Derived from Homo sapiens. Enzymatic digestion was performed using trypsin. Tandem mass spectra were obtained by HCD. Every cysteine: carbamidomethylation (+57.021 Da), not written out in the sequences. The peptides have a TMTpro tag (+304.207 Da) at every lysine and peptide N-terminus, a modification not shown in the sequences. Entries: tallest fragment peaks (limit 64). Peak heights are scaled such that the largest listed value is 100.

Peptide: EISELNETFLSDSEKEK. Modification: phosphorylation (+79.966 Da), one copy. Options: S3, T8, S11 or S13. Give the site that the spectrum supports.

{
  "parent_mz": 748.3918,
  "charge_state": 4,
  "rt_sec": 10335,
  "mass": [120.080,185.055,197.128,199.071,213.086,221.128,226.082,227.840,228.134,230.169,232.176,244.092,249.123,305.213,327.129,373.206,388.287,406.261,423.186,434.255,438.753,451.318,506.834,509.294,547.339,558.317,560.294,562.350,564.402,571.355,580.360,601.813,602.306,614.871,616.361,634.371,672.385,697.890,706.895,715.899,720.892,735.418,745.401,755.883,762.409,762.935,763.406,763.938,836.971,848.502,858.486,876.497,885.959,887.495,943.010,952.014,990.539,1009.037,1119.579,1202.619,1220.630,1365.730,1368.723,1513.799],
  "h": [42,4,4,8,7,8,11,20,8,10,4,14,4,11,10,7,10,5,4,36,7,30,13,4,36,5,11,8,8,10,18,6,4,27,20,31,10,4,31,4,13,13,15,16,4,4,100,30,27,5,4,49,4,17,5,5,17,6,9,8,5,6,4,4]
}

It is on S11, making the peptide EISELNETFLS[+79.9663]DSEKEK. y5^2 at 614.871 and y6^2 at 672.385 can be explained by S11 but not by S13. The signal assigned to y7^2 at 755.883, y9^2 at 885.959 and b8 at 1220.630 is compatible with S11 and not with T8. What is seen for b3 at 634.371, b4 at 763.406 and b5 at 876.497 fits S11 and does not fit S3.

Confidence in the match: 0.98
Peak annotations: 120.080 [immonium F] | 221.128 [internal TF-CO] | 226.082 [internal NE-H2O] | 228.134 [internal LN] | 244.092 [internal NE] | 249.123 [internal TF] | 305.213 [tag ion] | 406.261 [a1] | 434.255 [b1] | 451.318 [y1] | 506.834 [y3^2] | 547.339 [b2] | 562.350 [y2-H2O] | 571.355 [y4^2] | 580.360 [y2] | 614.871 [y5^2] | 616.361 [b3-H2O] | 634.371 [b3] | 672.385 [y6^2] | 706.895 [y7-H3PO4^2] | 735.418 [a4] | 745.401 [b4-H2O] | 755.883 [y7^2] | 763.406 [b4] | 836.971 [y9-H3PO4^2] | 848.502 [a5] | 858.486 [b5-H2O] | 876.497 [b5] | 885.959 [y9^2] | 887.495 [y10-H3PO4^2] | 952.014 [y11-H3PO4^2] | 990.539 [b6] | 1009.037 [y12-H3PO4^2] | 1119.579 [b7] | 1202.619 [b8-H2O] | 1220.630 [b8]